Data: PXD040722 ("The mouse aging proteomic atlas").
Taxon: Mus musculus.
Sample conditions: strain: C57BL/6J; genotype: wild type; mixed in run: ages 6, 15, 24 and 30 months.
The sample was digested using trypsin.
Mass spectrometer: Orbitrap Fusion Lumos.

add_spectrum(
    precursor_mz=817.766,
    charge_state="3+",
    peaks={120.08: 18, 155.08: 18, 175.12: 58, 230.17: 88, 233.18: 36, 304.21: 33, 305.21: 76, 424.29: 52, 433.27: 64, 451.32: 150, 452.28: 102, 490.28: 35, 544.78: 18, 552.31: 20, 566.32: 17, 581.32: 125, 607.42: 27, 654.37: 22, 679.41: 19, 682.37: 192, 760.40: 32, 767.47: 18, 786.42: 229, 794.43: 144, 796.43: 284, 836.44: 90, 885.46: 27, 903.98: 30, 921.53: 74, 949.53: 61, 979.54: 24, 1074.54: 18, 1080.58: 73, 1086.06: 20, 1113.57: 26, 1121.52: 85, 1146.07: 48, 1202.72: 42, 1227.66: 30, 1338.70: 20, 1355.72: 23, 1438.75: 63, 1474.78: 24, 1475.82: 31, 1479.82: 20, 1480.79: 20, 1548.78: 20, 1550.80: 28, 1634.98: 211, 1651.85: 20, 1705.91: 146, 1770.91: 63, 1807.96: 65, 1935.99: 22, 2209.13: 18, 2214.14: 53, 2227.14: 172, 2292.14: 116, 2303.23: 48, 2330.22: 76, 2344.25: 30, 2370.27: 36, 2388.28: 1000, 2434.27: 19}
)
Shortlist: {"[TMTpro]-FETPGIM[Oxidation]QFTNEEK[TMTpro]R": "99%"}
Formula: C96[13C]14H173N23[15N]4O33S
Intensity explained: 34%
Backbone bonds with an ion: 11 of 14
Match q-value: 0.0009
Source protein: 2-oxoglutarate dehydrogenase complex component E1 (Ogdh, Q60597)
Position in protein: 238-252
Observed mass: 2450.276 Da
Explained peaks: 120.08 immonium F, 175.12 y1, 304.21 y2(2+), 305.21 cleaved tag, 424.29 a1, 452.28 b1, 490.28 y5(2+), 581.32 b2, 607.42 y2, 654.37 a3, 682.37 b3, 796.43 p-CH4SO(3+), 836.44 b5, 885.46 y12(2+), 921.53 a6, 949.53 b6, 979.54 y5, 1080.58 y6, 1227.66 y7, 1338.70 y8-NH3, 1355.72 y8, 1438.75 y9-CH4SO, 1705.91 y12-CH4SO, 1935.99 y14-CH4SO